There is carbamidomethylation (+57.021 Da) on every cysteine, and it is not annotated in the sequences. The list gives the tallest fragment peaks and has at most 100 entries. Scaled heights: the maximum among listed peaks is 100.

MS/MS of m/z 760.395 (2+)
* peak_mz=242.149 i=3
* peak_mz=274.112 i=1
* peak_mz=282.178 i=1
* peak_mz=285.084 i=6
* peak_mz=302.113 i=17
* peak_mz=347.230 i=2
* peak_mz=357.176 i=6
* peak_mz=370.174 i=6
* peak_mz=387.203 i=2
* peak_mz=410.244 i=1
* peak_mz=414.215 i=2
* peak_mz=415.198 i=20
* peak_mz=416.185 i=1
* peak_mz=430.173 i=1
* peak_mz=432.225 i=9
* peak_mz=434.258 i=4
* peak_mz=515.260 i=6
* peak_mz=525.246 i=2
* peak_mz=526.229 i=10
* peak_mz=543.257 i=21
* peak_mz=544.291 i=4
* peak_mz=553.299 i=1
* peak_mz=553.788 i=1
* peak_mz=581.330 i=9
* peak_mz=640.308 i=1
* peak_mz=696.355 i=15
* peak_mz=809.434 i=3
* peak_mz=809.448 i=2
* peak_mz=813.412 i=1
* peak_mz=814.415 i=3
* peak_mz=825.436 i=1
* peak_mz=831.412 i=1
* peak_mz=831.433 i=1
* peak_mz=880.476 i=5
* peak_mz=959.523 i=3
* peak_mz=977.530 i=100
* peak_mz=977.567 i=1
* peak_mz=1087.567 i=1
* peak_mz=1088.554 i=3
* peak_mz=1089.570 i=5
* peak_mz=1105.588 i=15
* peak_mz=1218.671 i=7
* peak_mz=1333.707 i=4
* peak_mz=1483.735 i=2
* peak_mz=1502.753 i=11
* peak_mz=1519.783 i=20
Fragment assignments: 347.230: y3 +SIK; 434.258: y4 +S; 581.330: y5 +F; 696.355: y6 +D; 809.434: y7 +I; 880.476: y8 +A; 977.530: y9 +P; 1105.588: y10 +Q; 553.299: y10^2; 1218.671: y11 +I; 1333.707: y12 +D; 302.113: b2 +WD; 415.198: b3 +I; 543.257: b4 +Q; 640.308: b5 +P; 432.225: y8-17^2; 959.523: y9-18; 1088.554: y10-17; 544.291: y10-18^2; 525.246: b4-18; 526.229: b4-17; 387.203: a3; 515.260: a4; 1519.783: precursor; 242.149: IQ internal; 357.176: DIQ internal
Candidate peptides:
#1 WDIQPAIDFSSIK (confidence 0.99)
Mods: none; Matched intensity: 85%; From protein: Outer membrane receptor for ferrienterochelin and colicins (SAMN05444388_103236, A0A1M5KW87); Position in protein: 645-657; Species: Flavobacterium johnsoniae; Measured neutral mass: 1518.775 Da; Cleavage: one end was not made by the enzyme; Order taken from the database: S11-K13

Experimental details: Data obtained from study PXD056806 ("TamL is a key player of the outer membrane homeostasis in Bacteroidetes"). Biological source: Flavobacterium johnsoniae. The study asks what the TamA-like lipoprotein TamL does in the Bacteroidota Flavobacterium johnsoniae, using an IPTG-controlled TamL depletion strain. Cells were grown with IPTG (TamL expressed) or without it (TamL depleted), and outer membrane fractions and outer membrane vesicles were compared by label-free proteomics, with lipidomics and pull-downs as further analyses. Sample details: medium: CYE medium. Protein cleavage by trypsin. The peptides were measured on timsTOF Pro.